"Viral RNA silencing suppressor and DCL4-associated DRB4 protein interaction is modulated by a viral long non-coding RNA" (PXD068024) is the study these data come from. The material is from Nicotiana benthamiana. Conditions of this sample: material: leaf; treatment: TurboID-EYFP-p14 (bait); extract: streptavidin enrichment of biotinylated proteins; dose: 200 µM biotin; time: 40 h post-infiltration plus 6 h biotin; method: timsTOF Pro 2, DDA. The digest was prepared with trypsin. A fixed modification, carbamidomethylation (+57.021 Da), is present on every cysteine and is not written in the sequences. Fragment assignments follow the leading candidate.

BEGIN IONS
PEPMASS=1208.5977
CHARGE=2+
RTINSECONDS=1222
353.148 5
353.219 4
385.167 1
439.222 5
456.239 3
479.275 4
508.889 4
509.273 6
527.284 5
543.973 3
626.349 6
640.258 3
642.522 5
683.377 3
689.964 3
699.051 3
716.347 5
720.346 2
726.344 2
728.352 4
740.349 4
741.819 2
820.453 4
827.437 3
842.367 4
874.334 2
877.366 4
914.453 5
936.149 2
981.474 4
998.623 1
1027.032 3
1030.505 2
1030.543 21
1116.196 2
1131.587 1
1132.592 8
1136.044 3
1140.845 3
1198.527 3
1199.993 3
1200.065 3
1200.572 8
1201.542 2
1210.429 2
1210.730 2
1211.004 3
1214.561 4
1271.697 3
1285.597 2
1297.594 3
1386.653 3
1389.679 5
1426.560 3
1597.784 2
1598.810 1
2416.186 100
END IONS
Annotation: 2416.186: p; 1030.543: y9; 626.349: b6; 509.273: b5-H2O; 914.453: b10; 439.222: b4-NH3; 527.284: b5; 1214.561: b13; 827.437: b9; 1386.653: b15; 456.239: b4; 683.377: b7; 1200.065: p-NH3^2; 1030.505: y21^2; 1285.597: b14; 1131.587: y10
Interpretation: LNEVAVGGSSNDAATPITQSEEVK
Assignment confidence: 90%
Competing matches: nothing close
Chemical formula: C100H166N28O41
Monoisotopic mass: 2415.1765 Da
Bonds covered: 10 of 23
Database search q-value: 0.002
Precursor neutral mass: 2415.181 Da
Termini: one end was not made by the enzyme
Order taken from the database: L1-E3, G8-S9, N11-A13, P16-K24